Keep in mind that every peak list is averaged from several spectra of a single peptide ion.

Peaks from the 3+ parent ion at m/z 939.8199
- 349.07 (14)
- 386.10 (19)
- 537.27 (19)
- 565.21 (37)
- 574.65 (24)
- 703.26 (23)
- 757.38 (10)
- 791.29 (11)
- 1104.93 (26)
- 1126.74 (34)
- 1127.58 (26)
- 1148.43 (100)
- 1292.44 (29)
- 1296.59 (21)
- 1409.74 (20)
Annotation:
349.07: y3 +DSK
1148.43: y11
574.65: y11++
1126.74: y21++
703.26: b6
1292.44: b24++
791.29: y22-H2O+++
Sequences that fit:
#1 ALN(deam)EHHVLLEGTLLKPNM(ox)VTPGSDSK - uncertain, 60%

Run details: Derived from Zea mays. Acquired with HCD fragmentation. Expect fragment mass errors of up to 0.5 m/z.